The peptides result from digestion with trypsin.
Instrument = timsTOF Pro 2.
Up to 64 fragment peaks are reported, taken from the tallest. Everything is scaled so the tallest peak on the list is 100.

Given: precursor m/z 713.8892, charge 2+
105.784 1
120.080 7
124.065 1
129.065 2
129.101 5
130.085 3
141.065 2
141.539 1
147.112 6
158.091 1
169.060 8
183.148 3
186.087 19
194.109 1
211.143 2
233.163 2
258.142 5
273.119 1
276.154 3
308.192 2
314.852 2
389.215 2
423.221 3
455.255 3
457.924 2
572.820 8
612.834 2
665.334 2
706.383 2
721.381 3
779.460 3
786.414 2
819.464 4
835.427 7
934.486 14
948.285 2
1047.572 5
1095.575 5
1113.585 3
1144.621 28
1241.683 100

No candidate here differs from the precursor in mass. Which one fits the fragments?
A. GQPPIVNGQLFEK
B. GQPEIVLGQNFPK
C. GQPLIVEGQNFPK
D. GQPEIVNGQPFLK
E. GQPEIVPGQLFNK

It's A: GQPPIVNGQLFEK.

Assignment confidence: firm, 99%
Marked peaks: 120.080 imm F, 129.101 y1-H2O, 130.085 y1-NH3, 147.112 y1, 158.091 a2, 169.060 b2-NH3, 183.148 internal-PI-CO, 186.087 b2, 211.143 internal-PI, 258.142 y2-H2O, 276.154 y2, 308.192 internal-PPI, 389.215 internal-QLF, 423.221 y3, 572.820 y10^2, 612.834 y11-NH3^2, 706.383 b7, 721.381 y6, 835.427 y7, 934.486 y8, 1047.572 y9, 1144.621 y10, 1241.683 y11